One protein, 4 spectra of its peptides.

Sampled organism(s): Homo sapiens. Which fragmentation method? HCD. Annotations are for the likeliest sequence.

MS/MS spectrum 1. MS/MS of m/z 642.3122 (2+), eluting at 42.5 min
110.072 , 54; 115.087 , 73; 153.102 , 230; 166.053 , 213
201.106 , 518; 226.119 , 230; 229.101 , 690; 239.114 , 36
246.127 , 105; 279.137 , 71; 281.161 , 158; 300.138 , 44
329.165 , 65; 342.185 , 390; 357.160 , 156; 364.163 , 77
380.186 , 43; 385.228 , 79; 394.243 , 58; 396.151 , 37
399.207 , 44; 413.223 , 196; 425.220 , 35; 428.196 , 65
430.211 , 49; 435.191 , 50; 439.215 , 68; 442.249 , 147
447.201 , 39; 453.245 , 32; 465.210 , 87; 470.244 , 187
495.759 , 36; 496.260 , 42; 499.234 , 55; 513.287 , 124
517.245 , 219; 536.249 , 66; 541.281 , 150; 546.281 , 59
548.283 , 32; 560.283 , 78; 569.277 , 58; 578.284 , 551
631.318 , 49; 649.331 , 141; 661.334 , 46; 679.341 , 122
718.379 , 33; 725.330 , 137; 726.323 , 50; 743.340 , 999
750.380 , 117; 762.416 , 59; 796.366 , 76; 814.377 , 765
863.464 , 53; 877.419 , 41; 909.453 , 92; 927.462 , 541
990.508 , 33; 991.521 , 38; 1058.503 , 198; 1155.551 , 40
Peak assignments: 110.07 (immonium H), 166.05 (y1), 201.11 (int PM-CO), 226.12 (b3), 229.10 (int PM), 239.11 (int HT), 279.14 (y2), 300.14 (int APM), 329.17 (a4), 342.19 (int PML), 357.16 (b4), 364.16 (int PEH), 380.19 (y3), 413.22 (int APML), 442.25 (a5), 453.25 (y4-CH4SO), 465.21 (int PEHT), 470.24 (b5), 499.23 (y4-H2O), 513.29 (a6), 517.25 (y4), 541.28 (b6), 546.28 (y10-CH4SO(2+)), 569.28 (y10-H2O(2+)), 578.28 (y10(2+)), 679.34 (y6-CH4SO), 725.33 (y6-H2O), 743.34 (y6), 750.38 (y7-CH4SO), 796.37 (y7-H2O), 814.38 (y7), 863.46 (y8-CH4SO), 909.45 (y8-H2O), 927.46 (y8), 1058.50 (y9), 1155.55 (y10)
Matches:
1. GAPMLAPEHTLM(ox) (confidence 0.99)

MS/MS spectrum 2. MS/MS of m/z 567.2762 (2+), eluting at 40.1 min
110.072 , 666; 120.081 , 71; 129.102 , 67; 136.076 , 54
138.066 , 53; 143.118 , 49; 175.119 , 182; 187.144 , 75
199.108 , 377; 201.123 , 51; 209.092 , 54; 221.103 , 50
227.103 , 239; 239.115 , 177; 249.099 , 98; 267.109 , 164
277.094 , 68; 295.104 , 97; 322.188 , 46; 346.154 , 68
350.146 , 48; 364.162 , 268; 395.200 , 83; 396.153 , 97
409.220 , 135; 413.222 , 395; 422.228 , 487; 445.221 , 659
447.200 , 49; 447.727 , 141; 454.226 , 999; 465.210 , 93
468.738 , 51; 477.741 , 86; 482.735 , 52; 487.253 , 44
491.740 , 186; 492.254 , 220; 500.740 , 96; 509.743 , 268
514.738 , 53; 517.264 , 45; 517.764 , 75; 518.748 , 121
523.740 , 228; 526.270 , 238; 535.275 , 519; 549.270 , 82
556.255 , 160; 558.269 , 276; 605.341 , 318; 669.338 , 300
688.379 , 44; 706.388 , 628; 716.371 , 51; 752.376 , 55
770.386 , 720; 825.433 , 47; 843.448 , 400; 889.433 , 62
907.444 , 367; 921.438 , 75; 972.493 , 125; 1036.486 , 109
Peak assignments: 110.07 (immonium H), 120.08 (immonium F), 175.12 (y1), 199.11 (a2), 209.09 (b2-H2O), 221.10 (int HT-H2O), 227.10 (b2), 239.12 (int HT), 249.10 (int EH-H2O), 267.11 (int EH), 322.19 (y2), 346.15 (b3-H2O), 364.16 (b3), 409.22 (y3), 422.23 (y7-CH4SO(2+)), 445.22 (y7-H2O(2+)), 447.20 (b4-H2O), 454.23 (y7(2+)), 465.21 (b4), 492.25 (y4-CH4SO), 509.74 (y8-H2O(2+)), 518.75 (y8(2+)), 535.28 (parent-CH4SO(2+)), 556.26 (y4), 558.27 (parent-H2O(2+)), 605.34 (y5-CH4SO), 669.34 (y5), 706.39 (y6-CH4SO), 752.38 (y6-H2O), 770.39 (y6), 843.45 (y7-CH4SO), 889.43 (y7-H2O), 907.44 (y7), 972.49 (y8-CH4SO), 1036.49 (y8)
Matches:
1. PEHTLM(ox)SFR (confidence 0.99)

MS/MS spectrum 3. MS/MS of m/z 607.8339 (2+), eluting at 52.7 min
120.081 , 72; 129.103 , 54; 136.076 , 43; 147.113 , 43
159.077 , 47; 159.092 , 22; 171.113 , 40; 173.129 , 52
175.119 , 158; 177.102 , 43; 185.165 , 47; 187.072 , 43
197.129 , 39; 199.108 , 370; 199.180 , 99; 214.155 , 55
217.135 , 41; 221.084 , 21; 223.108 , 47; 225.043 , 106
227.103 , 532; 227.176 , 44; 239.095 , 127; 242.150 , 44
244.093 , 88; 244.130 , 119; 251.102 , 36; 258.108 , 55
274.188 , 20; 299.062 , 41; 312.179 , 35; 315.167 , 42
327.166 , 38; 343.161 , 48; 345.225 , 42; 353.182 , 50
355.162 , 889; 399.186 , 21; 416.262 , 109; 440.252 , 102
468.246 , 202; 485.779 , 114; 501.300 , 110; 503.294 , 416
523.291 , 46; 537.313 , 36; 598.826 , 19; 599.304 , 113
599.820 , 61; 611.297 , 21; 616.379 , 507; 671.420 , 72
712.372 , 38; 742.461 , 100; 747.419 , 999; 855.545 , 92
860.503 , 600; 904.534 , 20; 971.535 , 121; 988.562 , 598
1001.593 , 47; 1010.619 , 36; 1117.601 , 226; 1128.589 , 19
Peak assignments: 159.08 (int SA), 171.11 (int AV), 175.12 (y1), 199.11 (a2), 214.16 (int QI-CO), 227.10 (b2), 242.15 (int QI), 258.11 (int EQ), 274.19 (y2), 327.17 (a3), 345.23 (y3), 355.16 (b3), 416.26 (y4), 440.25 (a4), 468.25 (b4), 485.78 (y9-H2O(2+)), 503.29 (y5), 598.83 (parent-H2O(2+)), 616.38 (y6), 712.37 (b6), 747.42 (y7), 860.50 (y8), 971.54 (y9-NH3), 988.56 (y9), 1117.60 (y10)
Matches:
1. PEQIMLSAAVR (confidence 0.99)

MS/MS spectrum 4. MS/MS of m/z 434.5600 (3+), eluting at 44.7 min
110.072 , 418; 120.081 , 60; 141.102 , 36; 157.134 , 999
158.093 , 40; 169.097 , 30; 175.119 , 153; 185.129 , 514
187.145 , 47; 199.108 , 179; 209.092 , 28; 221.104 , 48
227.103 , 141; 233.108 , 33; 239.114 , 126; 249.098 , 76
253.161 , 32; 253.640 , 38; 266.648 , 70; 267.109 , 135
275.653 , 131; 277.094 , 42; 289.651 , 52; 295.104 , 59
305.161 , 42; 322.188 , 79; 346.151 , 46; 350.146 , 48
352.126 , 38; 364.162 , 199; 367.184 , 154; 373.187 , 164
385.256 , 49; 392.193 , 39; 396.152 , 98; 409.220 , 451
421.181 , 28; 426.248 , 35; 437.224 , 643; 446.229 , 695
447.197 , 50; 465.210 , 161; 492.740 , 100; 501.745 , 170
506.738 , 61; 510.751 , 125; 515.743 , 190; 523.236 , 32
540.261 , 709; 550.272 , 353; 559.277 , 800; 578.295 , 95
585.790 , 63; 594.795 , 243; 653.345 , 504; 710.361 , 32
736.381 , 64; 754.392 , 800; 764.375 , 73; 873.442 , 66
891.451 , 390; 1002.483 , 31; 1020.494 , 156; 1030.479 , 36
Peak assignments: 110.07 (immonium H), 120.08 (immonium F), 141.10 (int AP-CO), 157.13 (a2), 158.09 (y1-NH3), 169.10 (int AP), 175.12 (y1), 185.13 (b2), 199.11 (int PE-CO), 209.09 (int PE-H2O), 221.10 (int HT-H2O), 227.10 (int PE), 239.11 (int HT), 249.10 (int EH-H2O), 267.11 (int EH), 305.16 (y2-NH3), 322.19 (y2), 346.15 (int PEH-H2O), 364.16 (int PEH), 373.19 (y9(3+)), 392.19 (y3-NH3), 409.22 (y3), 437.22 (y7-H2O(2+)), 446.23 (y7(2+)), 465.21 (int PEHT), 501.75 (y8-H2O(2+)), 510.75 (y8(2+)), 523.24 (y4-NH3), 540.26 (y4), 550.27 (y9-H2O(2+)), 559.28 (y9(2+)), 578.30 (int PEHTL), 585.79 (y10-H2O(2+)), 594.80 (y10(2+)), 653.35 (y5), 736.38 (y6-H2O), 754.39 (y6), 873.44 (y7-H2O), 891.45 (y7), 1002.48 (y8-H2O), 1020.49 (y8)
Matches:
1. LAPEHTLMSFR (confidence 0.99)

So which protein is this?
Glycerophosphodiester phosphodiesterase domain-containing protein 5 (GDPD5, Q8WTR4).

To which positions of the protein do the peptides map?
GAPMLAPEHTLM (235-246), LAPEHTLMSFR (239-249), PEHTLMSFR (241-249), PEQIMLSAAVR (530-540).

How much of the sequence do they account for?
They cover 4% of the protein, 26 of its 605 residues.